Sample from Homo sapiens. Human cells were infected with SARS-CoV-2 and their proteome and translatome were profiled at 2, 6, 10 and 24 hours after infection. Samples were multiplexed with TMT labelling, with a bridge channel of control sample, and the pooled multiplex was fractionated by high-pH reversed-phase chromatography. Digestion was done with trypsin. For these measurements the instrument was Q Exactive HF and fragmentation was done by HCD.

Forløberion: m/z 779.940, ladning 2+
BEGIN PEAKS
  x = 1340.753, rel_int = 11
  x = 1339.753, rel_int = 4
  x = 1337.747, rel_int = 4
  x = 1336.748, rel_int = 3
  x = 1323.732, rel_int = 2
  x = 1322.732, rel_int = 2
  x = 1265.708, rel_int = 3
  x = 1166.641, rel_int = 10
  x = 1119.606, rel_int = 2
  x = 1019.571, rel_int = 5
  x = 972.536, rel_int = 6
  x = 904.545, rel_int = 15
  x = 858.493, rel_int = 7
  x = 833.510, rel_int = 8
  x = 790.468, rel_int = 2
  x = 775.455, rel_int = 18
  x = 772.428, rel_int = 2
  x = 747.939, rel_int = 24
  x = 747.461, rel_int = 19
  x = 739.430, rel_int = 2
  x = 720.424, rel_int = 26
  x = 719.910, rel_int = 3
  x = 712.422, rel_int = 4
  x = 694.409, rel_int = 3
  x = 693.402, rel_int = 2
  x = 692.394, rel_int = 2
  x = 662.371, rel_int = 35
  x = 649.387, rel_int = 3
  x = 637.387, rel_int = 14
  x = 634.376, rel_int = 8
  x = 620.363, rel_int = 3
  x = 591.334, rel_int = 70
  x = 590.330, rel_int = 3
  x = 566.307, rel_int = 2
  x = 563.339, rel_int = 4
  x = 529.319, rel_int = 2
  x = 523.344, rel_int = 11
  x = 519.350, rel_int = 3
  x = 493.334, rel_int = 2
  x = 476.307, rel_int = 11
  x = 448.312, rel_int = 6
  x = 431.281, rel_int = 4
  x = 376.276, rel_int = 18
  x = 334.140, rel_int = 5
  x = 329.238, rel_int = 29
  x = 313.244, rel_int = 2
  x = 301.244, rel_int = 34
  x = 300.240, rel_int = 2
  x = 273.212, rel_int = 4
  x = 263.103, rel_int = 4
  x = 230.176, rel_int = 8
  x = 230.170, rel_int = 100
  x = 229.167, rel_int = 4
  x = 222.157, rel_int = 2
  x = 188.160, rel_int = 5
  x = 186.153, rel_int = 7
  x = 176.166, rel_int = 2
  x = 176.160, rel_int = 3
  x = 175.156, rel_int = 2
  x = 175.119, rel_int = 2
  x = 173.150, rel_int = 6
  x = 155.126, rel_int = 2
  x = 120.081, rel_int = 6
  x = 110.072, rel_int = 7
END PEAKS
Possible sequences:
1. (tmt)-VFDAIM(ox)NFK(tmt) 0.99
Mods: a TMT 6/10/11-plex tag on the N-terminus, oxidation on M6 and a TMT 6/10/11-plex tag on K9
Molecular formula: C67[13C]8H117N13[15N]2O18S
Backbone bonds with an ion: 8 of 8
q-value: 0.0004
Source protein: Elongation factor 2 (EEF2, P13639)
Residues: 300-308
Protein's organism: Homo sapiens
Measured neutral mass: 1557.865 Da
Order taken from the database: none
Annotated peaks:
ion	m/z
whole tag	230.170
b3	591.334
b4	662.371
a1	301.244
b1	329.238
y4-CH4SO	720.424
p-CH4SO++	747.939
a5	747.461
y1	376.276
b5	775.455
y6-CH4SO	904.545
y3	637.387
y2	523.344
b2	476.307
y8-CH4SO	1166.641
y5-CH4SO	833.510
a4	634.376
b6-CH4SO	858.493
immonium F	120.081
b7-CH4SO	972.536
a2	448.312
FDA internal	334.140
y7-CH4SO	1019.571
a3	563.339
FD internal	263.103
y3-NH3	620.363
b8-CH4SO	1119.606